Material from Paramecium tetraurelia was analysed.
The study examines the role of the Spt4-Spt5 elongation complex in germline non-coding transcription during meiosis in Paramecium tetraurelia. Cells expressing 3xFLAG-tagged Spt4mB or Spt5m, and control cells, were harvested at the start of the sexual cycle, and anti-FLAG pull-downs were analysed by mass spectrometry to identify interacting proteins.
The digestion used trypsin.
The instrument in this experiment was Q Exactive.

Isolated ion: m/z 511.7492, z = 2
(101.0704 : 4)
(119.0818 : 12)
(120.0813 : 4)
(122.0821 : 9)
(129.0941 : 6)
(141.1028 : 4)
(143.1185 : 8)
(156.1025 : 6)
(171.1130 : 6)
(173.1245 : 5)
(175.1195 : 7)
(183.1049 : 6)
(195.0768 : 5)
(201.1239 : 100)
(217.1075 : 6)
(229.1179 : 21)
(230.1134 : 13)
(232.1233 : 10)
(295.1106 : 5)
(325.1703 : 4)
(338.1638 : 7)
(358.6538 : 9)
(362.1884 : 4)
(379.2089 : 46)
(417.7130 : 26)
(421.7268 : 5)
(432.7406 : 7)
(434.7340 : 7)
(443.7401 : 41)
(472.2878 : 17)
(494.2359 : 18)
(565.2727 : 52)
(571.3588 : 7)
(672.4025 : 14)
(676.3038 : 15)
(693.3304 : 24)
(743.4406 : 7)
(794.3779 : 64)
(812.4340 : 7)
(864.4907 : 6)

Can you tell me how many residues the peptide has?
It has 9 residues.

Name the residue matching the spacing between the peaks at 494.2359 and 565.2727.
A difference of 71.0368 is observed; it matches alanine (A), residue mass 71.0371.

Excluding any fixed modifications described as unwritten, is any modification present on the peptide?
Negative.

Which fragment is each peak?
mz,ion
101.0704,imm(Q)
120.0813,imm(F)
175.1195,y1
201.1239,a2
229.1179,b2
230.1134,int TQ
338.1638,y6-H2O(2+)
379.2089,y3
494.2359,y4
565.2727,y5
676.3038,y6-NH3
693.3304,y6
794.3779,y7

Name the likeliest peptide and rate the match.
1) DITQADFGR, confident

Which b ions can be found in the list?
b2.

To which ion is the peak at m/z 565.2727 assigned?
It is y5 at m/z 565.2727: the last 5 residues (ADFGR), charge 1+.

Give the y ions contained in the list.
y1, y3, y4, y5, y6 and y7.

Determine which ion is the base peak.
The peak at m/z 201.1239 is a2: the first 2 residues (DI), charge 1+, minus CO.